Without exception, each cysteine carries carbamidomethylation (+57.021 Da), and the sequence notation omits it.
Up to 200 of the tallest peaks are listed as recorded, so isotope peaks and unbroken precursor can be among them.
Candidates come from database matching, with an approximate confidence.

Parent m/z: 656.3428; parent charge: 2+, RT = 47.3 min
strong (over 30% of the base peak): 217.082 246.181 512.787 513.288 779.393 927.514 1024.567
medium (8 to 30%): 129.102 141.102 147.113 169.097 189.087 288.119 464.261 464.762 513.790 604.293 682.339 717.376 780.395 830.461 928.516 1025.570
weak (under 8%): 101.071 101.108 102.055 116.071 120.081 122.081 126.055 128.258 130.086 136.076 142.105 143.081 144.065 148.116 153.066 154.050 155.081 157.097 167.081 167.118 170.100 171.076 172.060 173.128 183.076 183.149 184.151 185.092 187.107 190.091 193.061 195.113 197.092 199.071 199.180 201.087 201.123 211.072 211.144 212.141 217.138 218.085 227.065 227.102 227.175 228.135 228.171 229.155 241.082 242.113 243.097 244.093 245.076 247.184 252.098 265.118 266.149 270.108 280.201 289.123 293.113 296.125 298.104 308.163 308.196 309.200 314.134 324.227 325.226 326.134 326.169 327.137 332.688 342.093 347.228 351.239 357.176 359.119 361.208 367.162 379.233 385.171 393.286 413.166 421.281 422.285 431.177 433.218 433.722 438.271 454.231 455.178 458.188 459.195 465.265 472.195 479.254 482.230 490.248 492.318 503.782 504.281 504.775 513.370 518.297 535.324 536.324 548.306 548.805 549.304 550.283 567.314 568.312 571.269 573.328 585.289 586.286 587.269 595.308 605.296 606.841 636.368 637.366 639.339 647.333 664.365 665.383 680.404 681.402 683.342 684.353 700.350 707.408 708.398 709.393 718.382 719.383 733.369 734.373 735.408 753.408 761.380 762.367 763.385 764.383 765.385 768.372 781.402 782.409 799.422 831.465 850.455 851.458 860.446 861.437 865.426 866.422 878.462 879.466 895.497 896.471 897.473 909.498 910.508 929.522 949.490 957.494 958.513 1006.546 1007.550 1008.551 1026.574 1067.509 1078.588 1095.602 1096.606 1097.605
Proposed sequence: SEAPPLINEDVK (high)
Calculated monoisotopic mass: 1310.6718 Da; Precursor error: -0.6 ppm; Intensity explained: 81%; Bonds covered: 10 of 11; Organism: Homo sapiens; Measured neutral mass: 1310.671 Da; Residues the ladder does not order: S1-E2
Peak identities: 147.113 is y1 | 246.181 is y2 | 361.208 is y3 | 490.248 is y4 | 604.293 is y5 | 717.376 is y6 | 830.461 is y7 | 927.514 is y8 | 464.261 is y8++ | 1024.567 is y9 | 512.787 is y9++ | 1095.602 is y10 | 548.306 is y10++ | 217.082 is b2 | 288.119 is b3 | 385.171 is b4 | 595.308 is b6 | 708.398 is b7 | 129.102 is y1-H2O | 130.086 is y1-NH3 | 228.171 is y2-H2O | 229.155 is y2-NH3 | 586.286 is y5-H2O | 587.269 is y5-NH3 | 700.350 is y6-NH3 | 909.498 is y8-H2O | 503.782 is y9-H2O++ | 199.071 is b2-H2O | 270.108 is b3-H2O | 367.162 is b4-H2O | 189.087 is a2 | 357.176 is a4 | 567.314 is a6 | 647.333 is precursor-H2O++ | 141.102 is internal AP-CO | 167.118 is internal PP-CO | 169.097 is internal AP | 183.076 is internal EA-H2O | 183.149 is internal PL-CO | 195.113 is internal PP | 199.180 is internal LI-CO | 201.087 is internal EA | 211.144 is internal PL | 227.065 is internal ED-H2O | 227.175 is internal LI | 228.135 is internal IN | 244.093 is internal NE | 245.076 is internal ED | 266.149 is internal APP | 308.196 is internal PPL | 324.227 is internal PLI | 359.119 is internal NED | 379.233 is internal APPL | 421.281 is internal PPLI | 438.271 is internal PLIN | 458.188 is internal NEDV | 535.324 is internal PPLIN | 664.365 is internal PPLINE | 682.339 is internal PLINED | 101.108 is imm(K) | 102.055 is imm(E) | 142.105 is internal AP-CO isotope | 148.116 is y1 isotope | 170.100 is internal AP isotope | 184.151 is internal PL-CO isotope | 190.091 is a2 isotope | 218.085 is b2 isotope | 247.184 is y2 isotope | 289.123 is b3 isotope | 309.200 is internal PPL isotope | 422.285 is internal PPLI isotope | 459.195 is internal NEDV isotope | 464.762 is y8++ isotope | 465.265 is y8++ 2nd isotope | 513.288 is y9++ isotope | 513.790 is y9++ 2nd isotope | 536.324 is internal PPLIN isotope | 548.805 is y10++ isotope | 549.304 is y10++ 2nd isotope | 568.312 is a6 isotope | 605.296 is y5 isotope | 683.342 is internal PLINED isotope | 718.382 is y6 isotope | 719.383 is y6 2nd isotope | 831.465 is y7 isotope | 910.508 is y8-H2O isotope | 928.516 is y8 isotope | 929.522 is y8 2nd isotope | 1025.570 is y9 isotope | 1026.574 is y9 2nd isotope | 1096.606 is y10 isotope | 1097.605 is y10 2nd isotope

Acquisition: Derived from Homo sapiens. Experimental condition: method: Q Exactive, LC-MS/MS. The fragments were produced by HCD.